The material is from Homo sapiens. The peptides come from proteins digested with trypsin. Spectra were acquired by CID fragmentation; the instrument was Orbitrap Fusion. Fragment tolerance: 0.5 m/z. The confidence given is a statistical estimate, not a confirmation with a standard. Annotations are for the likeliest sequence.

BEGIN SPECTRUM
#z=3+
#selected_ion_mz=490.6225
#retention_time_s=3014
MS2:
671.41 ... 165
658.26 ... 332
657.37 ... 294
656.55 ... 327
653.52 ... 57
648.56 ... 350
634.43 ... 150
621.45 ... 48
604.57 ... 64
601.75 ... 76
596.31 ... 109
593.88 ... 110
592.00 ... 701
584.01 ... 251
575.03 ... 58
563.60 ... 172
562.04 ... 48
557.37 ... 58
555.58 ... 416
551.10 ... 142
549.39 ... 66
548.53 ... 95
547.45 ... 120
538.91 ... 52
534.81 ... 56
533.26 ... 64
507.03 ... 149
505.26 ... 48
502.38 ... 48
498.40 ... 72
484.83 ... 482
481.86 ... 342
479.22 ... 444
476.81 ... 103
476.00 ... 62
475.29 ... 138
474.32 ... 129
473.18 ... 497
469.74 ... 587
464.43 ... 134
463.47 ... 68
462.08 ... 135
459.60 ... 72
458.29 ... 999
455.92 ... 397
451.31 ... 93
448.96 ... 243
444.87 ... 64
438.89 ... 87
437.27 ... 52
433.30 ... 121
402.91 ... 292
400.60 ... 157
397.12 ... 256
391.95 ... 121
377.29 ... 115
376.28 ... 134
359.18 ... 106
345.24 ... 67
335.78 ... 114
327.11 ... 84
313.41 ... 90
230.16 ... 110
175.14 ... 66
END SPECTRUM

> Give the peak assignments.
[(175.14, "y(1)"), (313.41, "y(8)+++"), (335.78, "b(3)++"), (345.24, "y(3)"), (400.60, "y(7)++ or b(4)++"), (458.29, "y(4)"), (469.74, "y(8)++"), (484.83, "precursor-H2O+++"), (505.26, "a(2)"), (507.03, "b(6)++"), (533.26, "b(2)"), (547.45, "y(9)++"), (557.37, "y(5)"), (563.60, "b(7)++"), (592.00, "b(8)++"), (648.56, "b(9)++"), (671.41, "y(6)")]

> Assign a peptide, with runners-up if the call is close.
(+229.16)-FRHENVIGIR
Probability: 99%

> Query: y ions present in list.
y1, y3, y4, y5, y6, y8 and y9.

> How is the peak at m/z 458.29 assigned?
The ion y(4) accounts for m/z 458.29: the last 4 residues (IGIR), charge 1+.

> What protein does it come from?
Mitogen-activated protein kinase 3 (MAPK3, P27361), residues 95 to 104.

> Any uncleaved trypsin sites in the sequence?
It contains 1, located after R2.